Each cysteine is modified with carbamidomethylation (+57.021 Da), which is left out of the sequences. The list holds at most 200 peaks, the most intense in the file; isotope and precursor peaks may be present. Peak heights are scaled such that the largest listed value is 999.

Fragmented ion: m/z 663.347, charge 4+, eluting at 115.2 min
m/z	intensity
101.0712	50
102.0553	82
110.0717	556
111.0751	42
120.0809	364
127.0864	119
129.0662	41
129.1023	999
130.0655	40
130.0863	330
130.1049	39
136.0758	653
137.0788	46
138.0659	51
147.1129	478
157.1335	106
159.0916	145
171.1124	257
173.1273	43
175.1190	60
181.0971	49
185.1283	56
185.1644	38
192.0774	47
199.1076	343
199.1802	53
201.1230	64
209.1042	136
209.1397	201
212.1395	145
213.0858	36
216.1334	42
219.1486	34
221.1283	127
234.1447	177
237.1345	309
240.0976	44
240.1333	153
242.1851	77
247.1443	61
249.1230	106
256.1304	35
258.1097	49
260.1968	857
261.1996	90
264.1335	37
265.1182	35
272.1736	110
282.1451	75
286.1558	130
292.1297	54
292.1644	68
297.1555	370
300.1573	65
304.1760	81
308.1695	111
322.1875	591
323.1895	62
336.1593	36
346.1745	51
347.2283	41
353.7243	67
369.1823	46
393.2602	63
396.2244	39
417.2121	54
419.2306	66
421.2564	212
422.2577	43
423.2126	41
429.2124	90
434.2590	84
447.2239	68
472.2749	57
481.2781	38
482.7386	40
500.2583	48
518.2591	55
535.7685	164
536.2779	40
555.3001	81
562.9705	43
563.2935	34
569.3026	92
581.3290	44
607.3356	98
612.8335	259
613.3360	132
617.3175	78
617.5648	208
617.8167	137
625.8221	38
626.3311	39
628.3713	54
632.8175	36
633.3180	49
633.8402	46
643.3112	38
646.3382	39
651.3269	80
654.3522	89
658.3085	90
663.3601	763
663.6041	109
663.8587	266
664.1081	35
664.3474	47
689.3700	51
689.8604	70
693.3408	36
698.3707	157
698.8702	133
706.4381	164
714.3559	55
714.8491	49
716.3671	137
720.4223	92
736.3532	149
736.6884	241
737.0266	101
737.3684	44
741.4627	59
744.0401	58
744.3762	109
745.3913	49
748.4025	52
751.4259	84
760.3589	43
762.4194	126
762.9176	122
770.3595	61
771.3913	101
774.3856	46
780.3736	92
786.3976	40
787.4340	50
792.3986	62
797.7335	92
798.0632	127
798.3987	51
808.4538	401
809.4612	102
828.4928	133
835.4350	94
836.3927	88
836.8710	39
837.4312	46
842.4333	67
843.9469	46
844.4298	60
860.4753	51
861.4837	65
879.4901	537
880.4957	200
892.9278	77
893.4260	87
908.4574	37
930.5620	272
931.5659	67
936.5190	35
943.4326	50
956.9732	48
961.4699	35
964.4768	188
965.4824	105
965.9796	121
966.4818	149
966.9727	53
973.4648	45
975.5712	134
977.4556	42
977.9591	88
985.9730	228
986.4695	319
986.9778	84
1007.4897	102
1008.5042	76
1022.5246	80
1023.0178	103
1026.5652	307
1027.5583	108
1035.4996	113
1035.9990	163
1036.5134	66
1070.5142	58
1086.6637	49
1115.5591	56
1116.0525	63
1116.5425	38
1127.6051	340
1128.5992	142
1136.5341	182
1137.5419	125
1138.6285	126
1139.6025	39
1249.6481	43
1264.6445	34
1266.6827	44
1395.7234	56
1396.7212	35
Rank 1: LAHVWLDEYKEQYFSLRPDLK (confidence 99%)
Calculated monoisotopic mass: 2649.3591 Da | Cleavages seen: 18 of 20 | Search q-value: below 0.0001 | Protein: Polypeptide N-acetylgalactosaminyltransferase 11 (Galnt11, Q921L8) | Position in protein: 402-422 | Order taken from the database: L1-A2, P18-D19
Peak identities: 129.1023 [y1-H2O]; 260.1968 [y2]; 136.0758 [immonium Y]; 322.1875 [b3]; 110.0717 [immonium H]; 147.1129 [y1]; 120.0809 [immonium F]; 130.0863 [y1-NH3]; 421.2564 [b4]; 617.5648 [y19 4+ 13C]; 964.4768 [b8]; 698.3707 [y11 2+]; 159.0916 [immonium W]; 617.8167 [y19 4+ 13C2]; 975.5712 [y8]; 698.8702 [y11 2+ 13C]; 828.4928 [y7]; 798.0632 [b19 3+ 13C]; 762.4194 [y12 2+]; 1138.6285 [y9]; 762.9176 [y12 2+ 13C]; 308.1695 [int AHV]; 744.3762 [y17 3+ 13C]; 157.1335 [a2]; 965.4824 [b8 13C]; 1023.0178 [y16 2+ 13C]; 607.3356 [b5]; 835.4350 [b7]; 720.4223 [b6]; 797.7335 [b19 3+]; 261.1996 [y2 13C]; 102.0553 [immonium E]; 304.1760 [b5 2+]; 1022.5246 [y16 2+]; 617.3175 [y19 4+]; 242.1851 [y2-H2O]; 689.8604 [y11-NH3 2+]; 1116.0525 [y17 2+ 13C]; 393.2602 [a4]; 323.1895 [b3 13C]; 741.4627 [y6]; 744.0401 [y17 3+]; 472.2749 [y4]; 1115.5591 [y17 2+]; 185.1283 [b2]; 1395.7234 [y11]; 628.3713 [y5]; 689.3700 [y11-H2O 2+]; 798.3987 [b19 3+ 13C2]; 101.0712 [immonium Q]; 956.9732 [y15-H2O 2+]; 137.0788 [immonium Y 13C]; 633.8402 [y10 2+]; 843.9469 [y13 2+]; 1266.6827 [y10]; 1249.6481 [y10-NH3]; 422.2577 [b4 13C]; 562.9705 [y13 3+]; 111.0751 [immonium H 13C]; 423.2126 [int HVW]; 130.1049 [y1-H2O 13C]; 908.4574 [y14 2+]; 1396.7212 [y11 13C]
Likely co-fragmented peptide: TPTFAGGLFSISK [z=2] - 199.1076 [b2]; 234.1447 [y2]; 300.1573 [b3]; 347.2283 [y3]; 434.2590 [y4]; 447.2239 [b4]; 518.2591 [b5]; 581.3290 [y5]; 745.3913 [b8]; 808.4538 [y8]; 879.4901 [y9]; 1026.5652 [y10]; 1127.6051 [y11]

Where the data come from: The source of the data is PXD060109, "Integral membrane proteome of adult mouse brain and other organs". The sample material stems from Mus musculus. Conditions of this sample: genotype: wild type; material: kidney; extract: integral membrane fraction (carbonate-extracted); time: adult. The proteins were cleaved with trypsin.